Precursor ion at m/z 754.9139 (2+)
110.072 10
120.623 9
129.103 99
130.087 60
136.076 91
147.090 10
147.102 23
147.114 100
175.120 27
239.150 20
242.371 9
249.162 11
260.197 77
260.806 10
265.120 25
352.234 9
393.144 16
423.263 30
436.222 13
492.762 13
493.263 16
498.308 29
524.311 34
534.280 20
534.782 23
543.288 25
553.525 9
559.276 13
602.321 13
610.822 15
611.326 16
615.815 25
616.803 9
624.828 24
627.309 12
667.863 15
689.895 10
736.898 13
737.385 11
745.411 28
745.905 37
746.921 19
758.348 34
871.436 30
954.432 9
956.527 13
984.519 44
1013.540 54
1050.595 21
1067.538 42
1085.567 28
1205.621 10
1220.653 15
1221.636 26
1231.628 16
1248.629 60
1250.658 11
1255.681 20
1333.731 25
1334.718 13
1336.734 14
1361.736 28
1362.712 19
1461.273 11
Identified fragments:
- 129.103: y1-H2O
- 130.087: y1-NH3
- 136.076: imm. Y
- 147.114: y1
- 260.197: y2
- 265.120: internal-TY
- 423.263: y3
- 436.222: b7^2
- 492.762: b8^2
- 493.263: b8^2 isotope
- 524.311: y4
- 534.280: b9-H2O^2
- 534.782: b9-H2O^2 isotope
- 543.288: b9^2
- 615.815: b10-H2O^2
- 689.895: y11^2
- 745.411: parent-H2O^2
- 745.905: parent-NH3^2
- 758.348: b6
- 871.436: b7
- 956.527: a8
- 984.519: b8
- 1085.567: b9
- 1248.629: b10
Top candidate: EKDRNDLITYLK isolated at M+1 - confident, 99%
Modified residues: none
Theoretical neutral mass: 1506.8042 Da
Share of listed intensity explained: 58%
Bond coverage: 7 of 11
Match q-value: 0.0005
Source protein: Cytochrome c isoform 1 (CYC1, P00044)
Location: 94-105
Organism: Saccharomyces cerevisiae
Stretches of unproven order: K2-D6

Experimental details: The sample analysed here came from Saccharomyces cerevisiae. The study screens AMPylated (and phosphorylated) proteins in yeast mitochondria from wild-type cells and cells lacking the SelO-family AMPylase Fmp40. Percoll-purified mitochondria from both strains were analysed label-free, alongside Trx3-myc pull-downs from both backgrounds. A role for Atp16 serine 29 modification in ATP synthase coupling was then tested with point mutants. Conditions of this sample: material: mitochondria; genotype: fmp40 deletion; method: Orbitrap Exploris 480, DDA positive mode. The protein sample was treated with trypsin for digestion. These are HCD spectra.